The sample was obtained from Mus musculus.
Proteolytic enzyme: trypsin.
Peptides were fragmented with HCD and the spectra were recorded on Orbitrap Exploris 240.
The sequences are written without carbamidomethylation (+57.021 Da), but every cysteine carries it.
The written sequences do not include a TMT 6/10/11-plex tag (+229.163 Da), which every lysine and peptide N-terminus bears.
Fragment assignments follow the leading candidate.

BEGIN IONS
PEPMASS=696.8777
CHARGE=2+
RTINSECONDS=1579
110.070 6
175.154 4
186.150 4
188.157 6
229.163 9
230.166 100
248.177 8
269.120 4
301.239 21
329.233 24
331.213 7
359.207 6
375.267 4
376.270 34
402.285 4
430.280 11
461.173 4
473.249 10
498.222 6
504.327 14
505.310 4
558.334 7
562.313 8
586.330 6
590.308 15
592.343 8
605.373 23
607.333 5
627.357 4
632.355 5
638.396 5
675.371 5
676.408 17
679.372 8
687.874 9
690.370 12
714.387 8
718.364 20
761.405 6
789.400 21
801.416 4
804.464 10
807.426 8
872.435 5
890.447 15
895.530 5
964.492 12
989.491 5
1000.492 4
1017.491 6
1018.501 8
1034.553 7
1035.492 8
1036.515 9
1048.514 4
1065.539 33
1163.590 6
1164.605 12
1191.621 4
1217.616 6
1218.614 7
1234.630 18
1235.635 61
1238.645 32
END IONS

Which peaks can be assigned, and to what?
whole tag	230.166
a1	331.213
b1	359.207
y1	376.270
b3	473.249
y2	505.310
a4	558.334
b4	586.330
y3	592.343
y4	679.372
precursor-H2O^2	687.874
b5	714.387
b6	801.416
y5	807.426
a8	989.491
b8	1017.491
y8	1034.553

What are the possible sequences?
EGGIQSSEK [secure]

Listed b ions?
b1, b3, b4, b5, b6 and b8.